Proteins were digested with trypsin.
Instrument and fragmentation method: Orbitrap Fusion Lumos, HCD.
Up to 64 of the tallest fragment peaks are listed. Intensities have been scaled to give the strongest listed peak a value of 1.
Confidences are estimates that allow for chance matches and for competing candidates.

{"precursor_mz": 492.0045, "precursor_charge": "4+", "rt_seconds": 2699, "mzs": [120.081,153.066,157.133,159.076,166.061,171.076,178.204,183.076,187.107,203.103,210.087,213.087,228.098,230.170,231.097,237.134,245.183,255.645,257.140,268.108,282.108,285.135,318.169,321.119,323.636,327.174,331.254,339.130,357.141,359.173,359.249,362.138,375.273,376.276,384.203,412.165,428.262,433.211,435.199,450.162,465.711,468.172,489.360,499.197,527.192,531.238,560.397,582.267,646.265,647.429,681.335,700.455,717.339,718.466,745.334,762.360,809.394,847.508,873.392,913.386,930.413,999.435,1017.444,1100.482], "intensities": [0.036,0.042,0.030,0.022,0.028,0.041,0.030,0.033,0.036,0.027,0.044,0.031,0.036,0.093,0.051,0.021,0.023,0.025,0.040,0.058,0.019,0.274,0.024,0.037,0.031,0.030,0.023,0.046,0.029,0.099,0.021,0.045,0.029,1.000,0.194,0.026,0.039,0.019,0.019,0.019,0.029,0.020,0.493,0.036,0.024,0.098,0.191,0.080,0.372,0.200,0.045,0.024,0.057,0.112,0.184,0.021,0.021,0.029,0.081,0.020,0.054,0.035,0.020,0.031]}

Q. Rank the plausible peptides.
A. FHVM(ox)DVQGSTEASAIK(tmt)
Reliability: very high, 99%

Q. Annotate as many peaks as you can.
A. {"y1": 376.276, "y2": 489.360, "b5": 646.265, "b2": 285.135, "y4": 647.429, "b3": 384.203, "y3": 560.397, "b6": 745.334, "y5": 718.466, "b4": 531.238, "cleaved tag": 230.170, "b7": 873.392, "b5-CH4SO": 582.267, "a6": 717.339, "b8": 930.413, "int(TE)": 231.097, "int(VM(ox)D)": 362.138, "b6-CH4SO": 681.335, "a2": 257.140, "int(HVM(ox)D)": 499.197, "imm. F": 120.081, "b9-H2O": 999.435, "int(TE-H2O)": 213.087, "b5^2": 323.636, "b10-H2O": 1100.482, "b8^2": 465.711, "y6": 847.508, "int(TE-CO)": 203.103, "y5-H2O": 700.455, "y2^2": 245.183, "int(AS)": 159.076, "b7-CH4SO": 809.394, "y1-NH3": 359.249, "int(HV)": 237.134, "b9": 1017.444, "b8-NH3": 913.386}

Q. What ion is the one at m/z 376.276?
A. The ion y1 gives the peak at m/z 376.276; it corresponds to the last residue (K), charge 1+.

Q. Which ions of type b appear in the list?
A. b2, b3, b4, b5, b6, b7, b8 and b9.

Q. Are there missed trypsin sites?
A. None.

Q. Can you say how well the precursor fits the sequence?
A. Compared with the calculated m/z (492.0042), the error amounts to +0.6 ppm.